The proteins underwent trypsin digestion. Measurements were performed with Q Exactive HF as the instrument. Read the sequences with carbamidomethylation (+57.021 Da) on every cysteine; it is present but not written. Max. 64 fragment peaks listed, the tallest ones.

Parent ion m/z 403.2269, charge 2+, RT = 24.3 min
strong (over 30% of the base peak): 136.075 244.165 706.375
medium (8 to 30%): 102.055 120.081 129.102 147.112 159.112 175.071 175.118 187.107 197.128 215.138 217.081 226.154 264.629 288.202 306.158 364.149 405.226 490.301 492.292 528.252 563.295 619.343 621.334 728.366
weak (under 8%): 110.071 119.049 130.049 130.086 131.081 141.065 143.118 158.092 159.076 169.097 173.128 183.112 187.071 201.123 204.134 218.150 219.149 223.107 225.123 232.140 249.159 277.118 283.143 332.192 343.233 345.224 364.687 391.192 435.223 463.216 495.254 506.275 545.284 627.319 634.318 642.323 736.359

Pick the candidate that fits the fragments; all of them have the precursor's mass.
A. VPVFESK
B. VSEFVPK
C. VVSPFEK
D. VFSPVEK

Answer: B
b and y ions matched: 3 for A, 8 for B, 2 for C and 2 for D.

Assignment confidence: very strong
Fragment annotation:
m/z 102.055: imm E
m/z 120.081: imm F
m/z 129.102: y1-H2O
m/z 130.086: y1-NH3
m/z 147.112: y1
m/z 159.112: a2
m/z 169.097: b2-H2O
m/z 187.107: b2
m/z 226.154: y2-H2O
m/z 244.165: y2
m/z 343.233: y3
m/z 364.149: int(SEF)
m/z 435.223: a4
m/z 463.216: b4
m/z 490.301: y4
m/z 619.343: y5
m/z 706.375: y6